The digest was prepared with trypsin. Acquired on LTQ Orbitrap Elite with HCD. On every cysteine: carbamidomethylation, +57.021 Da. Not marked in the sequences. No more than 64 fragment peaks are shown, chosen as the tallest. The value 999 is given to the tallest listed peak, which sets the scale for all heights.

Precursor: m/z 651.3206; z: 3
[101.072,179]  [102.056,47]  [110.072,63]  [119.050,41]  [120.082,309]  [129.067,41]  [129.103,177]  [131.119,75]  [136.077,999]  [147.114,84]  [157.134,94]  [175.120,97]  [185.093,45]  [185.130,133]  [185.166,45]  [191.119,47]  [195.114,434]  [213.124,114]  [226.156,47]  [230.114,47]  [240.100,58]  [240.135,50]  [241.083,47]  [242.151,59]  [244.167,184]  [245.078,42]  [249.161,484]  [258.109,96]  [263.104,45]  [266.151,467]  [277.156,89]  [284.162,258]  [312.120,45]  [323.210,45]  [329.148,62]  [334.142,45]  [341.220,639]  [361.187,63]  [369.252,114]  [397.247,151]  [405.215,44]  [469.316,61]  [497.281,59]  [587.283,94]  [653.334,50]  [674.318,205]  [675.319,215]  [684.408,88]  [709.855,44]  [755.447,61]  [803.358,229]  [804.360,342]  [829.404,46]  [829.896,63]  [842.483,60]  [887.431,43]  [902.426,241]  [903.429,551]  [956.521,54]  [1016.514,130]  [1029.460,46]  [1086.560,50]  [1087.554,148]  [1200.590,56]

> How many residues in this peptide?
It has 17 residues.

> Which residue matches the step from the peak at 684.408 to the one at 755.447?
A gap of 71.039 fits alanine (A), residue mass 71.037.

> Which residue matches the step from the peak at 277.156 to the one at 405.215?
That is a gap of 128.059, so it matches glutamine (Q) (residue mass 128.059).

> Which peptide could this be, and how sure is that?
- YLQEAFDENSASQKPPK | very high

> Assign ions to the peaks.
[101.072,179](Q immonium)  [102.056,47](E immonium)  [110.072,63](unassigned)  [119.050,41](unassigned)  [120.082,309](F immonium)  [129.067,41](unassigned)  [129.103,177](y1-H2O)  [131.119,75](unassigned)  [136.077,999](Y immonium)  [147.114,84](y1)  [157.134,94](unassigned)  [175.120,97](unassigned)  [185.093,45](unassigned)  [185.130,133](unassigned)  [185.166,45](unassigned)  [191.119,47](unassigned)  [195.114,434](internal PP)  [213.124,114](unassigned)  [226.156,47](y2-H2O)  [230.114,47](internal QE-CO)  [240.100,58](internal QE-H2O)  [240.135,50](unassigned)  [241.083,47](unassigned)  [242.151,59](internal LQ)  [244.167,184](y2)  [245.078,42](internal DE)  [249.161,484](a2)  [258.109,96](internal QE)  [263.104,45](internal FD)  [266.151,467](unassigned)  [277.156,89](b2)  [284.162,258](unassigned)  [312.120,45](unassigned)  [323.210,45](y3-H2O)  [329.148,62](internal QEA)  [334.142,45](internal AFD)  [341.220,639](y3)  [361.187,63](unassigned)  [369.252,114](unassigned)  [397.247,151](unassigned)  [405.215,44](b3)  [469.316,61](y4)  [497.281,59](unassigned)  [587.283,94](b5-H2O)  [653.334,50](unassigned)  [674.318,205](unassigned)  [675.319,215](unassigned)  [684.408,88](y6)  [709.855,44](y13++)  [755.447,61](y7)  [803.358,229](unassigned)  [804.360,342](unassigned)  [829.404,46](y15-H2O++)  [829.896,63](y15-NH3++)  [842.483,60](y8)  [887.431,43](unassigned)  [902.426,241](unassigned)  [903.429,551](b16++)  [956.521,54](y9)  [1016.514,130](unassigned)  [1029.460,46](unassigned)  [1086.560,50](unassigned)  [1087.554,148](unassigned)  [1200.590,56](y11)

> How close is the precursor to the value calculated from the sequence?
From the calculated m/z, 651.3181, an error of +3.9 ppm follows.

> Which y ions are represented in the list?
y1, y2, y3, y4, y6, y7, y8, y9, y11 and y13.

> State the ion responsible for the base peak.
m/z 136.077, ion Y immonium, the immonium ion of tyrosine.